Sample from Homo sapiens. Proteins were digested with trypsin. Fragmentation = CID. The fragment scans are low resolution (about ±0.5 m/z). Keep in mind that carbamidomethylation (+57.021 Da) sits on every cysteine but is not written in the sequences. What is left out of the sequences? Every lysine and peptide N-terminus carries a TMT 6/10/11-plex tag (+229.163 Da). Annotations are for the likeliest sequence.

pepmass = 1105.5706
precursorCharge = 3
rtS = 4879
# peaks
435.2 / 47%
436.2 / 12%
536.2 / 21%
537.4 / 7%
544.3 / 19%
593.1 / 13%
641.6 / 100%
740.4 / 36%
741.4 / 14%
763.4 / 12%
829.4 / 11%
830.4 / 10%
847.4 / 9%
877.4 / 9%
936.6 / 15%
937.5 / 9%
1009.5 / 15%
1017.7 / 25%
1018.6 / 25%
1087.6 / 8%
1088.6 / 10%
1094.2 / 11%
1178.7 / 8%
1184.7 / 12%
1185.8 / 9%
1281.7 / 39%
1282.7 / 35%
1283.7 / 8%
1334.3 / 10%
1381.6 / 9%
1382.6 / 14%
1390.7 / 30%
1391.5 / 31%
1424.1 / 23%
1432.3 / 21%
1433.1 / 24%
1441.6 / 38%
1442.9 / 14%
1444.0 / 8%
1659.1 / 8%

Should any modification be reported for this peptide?
No modification to report.

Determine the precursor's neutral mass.
3313.690 Da, which is the difference m/z − 1.00728 multiplied by 3.

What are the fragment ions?
- y3, 435.2
- y4, 536.2
- y6, 763.4
- y7, 877.4
- y9, 1087.6
- y10, 1184.7
- y10 2+, 593.1
- y11, 1281.7
- y12, 1382.6
- y17 2+, 1018.6
- b3, 544.3
- b5, 740.4
- b7, 936.6
- b9, 1178.7
- b16 2+, 1017.7
- b23 2+, 1390.7
- y11 2+ or b4, 641.6
- y14 2+ or b13 2+, 829.4
- y25 2+ or b11, 1442.9
- y3 M+1, 436.2
- y4 M+1, 537.4
- b5 M+1, 741.4
- b7 M+1, 937.5
- y10 M+1, 1185.8
- y11 M+1, 1282.7

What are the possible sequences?
NSLPVPVLETYNTCDTPPPLNNLTPYR
Chance of being right: 0.99
Competing matches: none

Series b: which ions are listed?
b3, b5, b7, b9, b16 and b23.

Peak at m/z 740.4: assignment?
Assignment for m/z 740.4: b5, i.e. the first 5 residues (NSLPV), charge 1+.